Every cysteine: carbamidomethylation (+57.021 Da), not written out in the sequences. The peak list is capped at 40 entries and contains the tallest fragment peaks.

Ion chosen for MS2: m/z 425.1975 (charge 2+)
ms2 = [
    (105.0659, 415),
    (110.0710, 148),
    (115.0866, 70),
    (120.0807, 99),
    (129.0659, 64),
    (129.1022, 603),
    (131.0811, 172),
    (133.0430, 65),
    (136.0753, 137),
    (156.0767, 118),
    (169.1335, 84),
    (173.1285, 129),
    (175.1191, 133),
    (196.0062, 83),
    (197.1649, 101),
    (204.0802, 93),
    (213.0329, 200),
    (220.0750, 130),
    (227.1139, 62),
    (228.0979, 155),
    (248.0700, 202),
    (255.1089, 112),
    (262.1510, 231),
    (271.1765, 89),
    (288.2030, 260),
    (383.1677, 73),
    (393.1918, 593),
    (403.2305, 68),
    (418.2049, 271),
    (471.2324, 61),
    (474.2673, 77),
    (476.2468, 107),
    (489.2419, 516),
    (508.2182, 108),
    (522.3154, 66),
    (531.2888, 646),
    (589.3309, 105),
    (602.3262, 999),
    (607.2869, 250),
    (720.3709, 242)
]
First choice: SCAGADRL (99%)
Modified residues: only the fixed ones
Precursor mass error: -0.7 ppm
Intensity explained: 31%
Backbone bonds with an ion: 5 of 7
Protein: Large ribosomal subunit protein uL16 (rpl-10L, Q09533)
Position in protein: 104-111
Order taken from the database: S1-C2, R7-L8
Matched peaks: 602.33 (y6) | 531.29 (y5) | 288.20 (y2) | 248.07 (b2) | 220.08 (a2) | 271.18 (y2-NH3) | 474.27 (y4) | 403.23 (y3) | 133.04 (imm C(cam))

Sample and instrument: The material is from Caenorhabditis elegans. Sample conditions: strain: syp-4::ha(ie29); gfp::cosa-1(meIs8); genotype: HA-tagged SYP-4, GFP-tagged COSA-1; material: meiotic nuclei from germline; time: young adult (48 hours after L1); medium: peptone-enriched nematode growth medium with E. coli OP50; treatment: bait: anti-HA antibody (SYP-4::HA); extract: anti-HA immunoprecipitation, in-gel digestion. Proteins were digested with chymotrypsin.